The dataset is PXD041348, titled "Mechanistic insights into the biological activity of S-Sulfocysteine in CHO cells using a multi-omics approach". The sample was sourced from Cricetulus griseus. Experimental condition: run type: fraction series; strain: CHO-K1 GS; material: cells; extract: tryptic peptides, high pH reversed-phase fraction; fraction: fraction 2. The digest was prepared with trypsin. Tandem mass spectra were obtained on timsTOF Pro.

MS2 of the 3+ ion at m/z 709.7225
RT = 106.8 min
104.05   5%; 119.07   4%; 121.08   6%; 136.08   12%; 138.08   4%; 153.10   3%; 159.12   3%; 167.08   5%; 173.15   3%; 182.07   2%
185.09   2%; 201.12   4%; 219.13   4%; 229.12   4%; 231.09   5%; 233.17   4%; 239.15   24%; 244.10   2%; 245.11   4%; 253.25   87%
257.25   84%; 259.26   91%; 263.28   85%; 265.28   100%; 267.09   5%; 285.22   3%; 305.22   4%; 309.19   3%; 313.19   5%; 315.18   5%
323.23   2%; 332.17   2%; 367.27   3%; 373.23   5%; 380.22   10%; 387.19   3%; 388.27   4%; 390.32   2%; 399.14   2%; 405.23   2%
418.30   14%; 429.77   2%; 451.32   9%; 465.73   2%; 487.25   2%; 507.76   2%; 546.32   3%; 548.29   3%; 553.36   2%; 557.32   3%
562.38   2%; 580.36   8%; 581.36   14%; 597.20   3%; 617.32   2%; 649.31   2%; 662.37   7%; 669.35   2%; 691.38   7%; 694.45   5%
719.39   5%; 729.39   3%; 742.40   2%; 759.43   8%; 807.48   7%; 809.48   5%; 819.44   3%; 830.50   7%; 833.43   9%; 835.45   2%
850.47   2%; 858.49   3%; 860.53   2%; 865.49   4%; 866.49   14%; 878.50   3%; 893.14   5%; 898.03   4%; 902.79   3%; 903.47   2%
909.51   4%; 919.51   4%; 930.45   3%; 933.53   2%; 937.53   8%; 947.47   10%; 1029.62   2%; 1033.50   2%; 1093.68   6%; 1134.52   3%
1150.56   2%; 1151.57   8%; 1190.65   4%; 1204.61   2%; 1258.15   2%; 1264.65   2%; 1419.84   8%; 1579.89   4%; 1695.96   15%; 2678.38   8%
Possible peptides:
1. (tmtpro)-IYLDGAPNK(tmtpro)DVAQD [probable, 90%]
Monoisotopic mass: 2126.1505 Da
Bonds covered: 8 of 13
Measured neutral mass: 2126.146 Da
Residues whose order the peaks leave open: P7-D10, V11-A12, Q13-D14
Fragment ions: 1695.96 b10 | 581.36 b2 | 418.30 b1 | 866.49 b5 | 136.08 immonium Y | 937.53 b6 | 694.45 b3 | 809.48 b4 | 1190.65 y8 | 553.36 a2 | 933.53 b12²⁺ | 244.10 y2-H2O
Apparently also in the isolation window: (tmtpro)-IEDGNNFGVAVQEK(tmtpro), charge 3, m/z 710.06; its peaks: 451.32 y1 | 580.36 y2 | 662.37 b3 | 833.43 b5 | 947.47 b6 | 1151.57 b8